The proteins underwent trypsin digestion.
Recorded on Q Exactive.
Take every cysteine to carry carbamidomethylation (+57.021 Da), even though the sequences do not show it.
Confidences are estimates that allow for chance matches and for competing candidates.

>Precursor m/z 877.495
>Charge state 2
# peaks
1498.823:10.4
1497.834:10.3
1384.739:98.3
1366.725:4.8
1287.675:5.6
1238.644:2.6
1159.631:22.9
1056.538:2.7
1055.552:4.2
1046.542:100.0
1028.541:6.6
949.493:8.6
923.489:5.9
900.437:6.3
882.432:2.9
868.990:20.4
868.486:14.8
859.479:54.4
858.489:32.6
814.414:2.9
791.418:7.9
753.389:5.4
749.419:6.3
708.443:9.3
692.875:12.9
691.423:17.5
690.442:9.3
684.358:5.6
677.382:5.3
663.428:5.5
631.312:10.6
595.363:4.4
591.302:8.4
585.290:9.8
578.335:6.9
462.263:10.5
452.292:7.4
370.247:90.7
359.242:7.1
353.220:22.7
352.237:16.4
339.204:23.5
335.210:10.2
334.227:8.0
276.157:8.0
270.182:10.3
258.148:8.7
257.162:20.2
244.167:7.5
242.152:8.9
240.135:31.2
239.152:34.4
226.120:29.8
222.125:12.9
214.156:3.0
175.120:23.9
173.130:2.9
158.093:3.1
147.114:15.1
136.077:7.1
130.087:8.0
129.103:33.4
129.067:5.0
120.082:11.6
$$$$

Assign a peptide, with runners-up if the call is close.
QKLPQLPGTSIESVEK
Estimated confidence: 99%

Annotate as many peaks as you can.
129.103: y1-H2O, 130.087: y1-NH3, 147.114: y1, 214.156: int QL-CO, 226.120: int PQ, 239.152: b2-H2O, 240.135: b2-NH3, 242.152: int QL, 257.162: b2, 258.148: y2-H2O, 276.157: y2, 339.204: int LPQ, 352.237: b3-H2O, 353.220: b3-NH3, 370.247: b3, 452.292: int LPQL, 462.263: y4, 578.335: b5-NH3, 585.290: int PGTSIE, 591.302: y5, 595.363: b5, 684.358: y13-NH3²⁺, 690.442: b6-H2O, 691.423: b6-NH3, 692.875: y13²⁺, 708.443: b6, 749.419: y14²⁺, 791.418: y7, 868.486: precursor-H2O²⁺, 868.990: precursor-NH3²⁺, 949.493: y9, 1028.541: y10-H2O, 1046.542: y10, 1159.631: y11, 1287.675: y12, 1366.725: y13-H2O, 1384.739: y13, 1497.834: y14